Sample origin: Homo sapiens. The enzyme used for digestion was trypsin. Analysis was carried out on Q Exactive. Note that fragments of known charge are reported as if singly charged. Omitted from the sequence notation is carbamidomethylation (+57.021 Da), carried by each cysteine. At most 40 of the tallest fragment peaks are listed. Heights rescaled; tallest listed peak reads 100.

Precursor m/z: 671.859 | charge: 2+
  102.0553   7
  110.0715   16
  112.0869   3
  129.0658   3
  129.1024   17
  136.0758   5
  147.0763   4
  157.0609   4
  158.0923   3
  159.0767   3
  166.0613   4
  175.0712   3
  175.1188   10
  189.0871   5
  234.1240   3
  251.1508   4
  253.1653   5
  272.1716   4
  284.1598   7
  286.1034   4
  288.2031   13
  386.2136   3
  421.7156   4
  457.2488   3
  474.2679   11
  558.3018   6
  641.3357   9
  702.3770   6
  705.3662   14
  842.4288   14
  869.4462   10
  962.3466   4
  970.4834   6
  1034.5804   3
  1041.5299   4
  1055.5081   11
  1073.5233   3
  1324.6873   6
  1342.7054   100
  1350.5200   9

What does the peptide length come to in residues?
11 residues long.

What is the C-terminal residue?
R, arginine.

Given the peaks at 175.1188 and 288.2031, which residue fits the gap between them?
A gap of 113.0843 fits leucine or isoleucine (L/I), residue mass 113.0841.

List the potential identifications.
LRQQDLDGELR, 0.99

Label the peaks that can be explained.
{"102.0553": "immonium E", "112.0869": "immonium R-NH3", "158.0923": "y1-NH3", "175.1188": "y1", "253.1653": "b2-NH3", "288.2031": "y2", "474.2679": "y4", "641.3357": "b5", "702.3770": "y6", "869.4462": "b7", "1055.5081": "b9", "1073.5233": "y9", "1342.7054": "prec"}

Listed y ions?
y1, y2, y4, y6 and y9.

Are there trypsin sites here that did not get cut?
1, namely after R2.